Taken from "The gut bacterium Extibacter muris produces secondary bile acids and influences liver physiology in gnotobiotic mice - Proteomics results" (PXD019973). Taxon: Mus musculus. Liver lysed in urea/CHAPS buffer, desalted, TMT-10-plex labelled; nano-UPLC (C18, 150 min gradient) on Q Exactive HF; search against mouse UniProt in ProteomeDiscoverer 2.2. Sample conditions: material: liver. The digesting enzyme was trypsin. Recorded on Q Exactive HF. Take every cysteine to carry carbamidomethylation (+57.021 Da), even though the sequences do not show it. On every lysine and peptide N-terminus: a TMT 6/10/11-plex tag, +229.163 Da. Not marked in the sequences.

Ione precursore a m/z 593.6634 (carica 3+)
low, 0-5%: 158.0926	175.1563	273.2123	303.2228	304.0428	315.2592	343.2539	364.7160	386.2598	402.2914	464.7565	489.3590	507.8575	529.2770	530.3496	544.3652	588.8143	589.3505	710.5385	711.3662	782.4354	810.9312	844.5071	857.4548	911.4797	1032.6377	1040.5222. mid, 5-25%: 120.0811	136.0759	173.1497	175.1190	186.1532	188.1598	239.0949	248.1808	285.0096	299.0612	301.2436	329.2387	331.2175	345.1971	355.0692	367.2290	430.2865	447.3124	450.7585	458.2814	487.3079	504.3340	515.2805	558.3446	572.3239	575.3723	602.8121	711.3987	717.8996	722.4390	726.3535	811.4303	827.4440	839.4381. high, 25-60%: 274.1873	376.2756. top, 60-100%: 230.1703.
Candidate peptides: {"DLNRAEEFAQK": "99%"}
Mods: only the fixed ones
Elemental formula: C72[13C]8H129N19[15N]2O24
Share of listed intensity explained: 52%
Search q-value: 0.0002
Source protein: Trans-1,2-dihydrobenzene-1,2-diol dehydrogenase (Dhdh, Q9DBB8)
Position in protein: 38-48
Ion assignments: 120.0811 (Imm-F), 230.1703 (whole tag), 345.1971 (b1), 364.7160 (b4 2+), 376.2756 (y1), 430.2865 (a2), 458.2814 (b2), 464.7565 (b6 2+), 487.3079 (y2-NH3), 504.3340 (y2), 529.2770 (b7 2+), 558.3446 (y3-NH3), 572.3239 (b3), 575.3723 (y3), 602.8121 (b8 2+), 711.3987 (b4-NH3), 717.8996 (y10 2+), 722.4390 (y4), 782.4354 (b5-NH3), 911.4797 (b6-NH3), 1040.5222 (b7-NH3)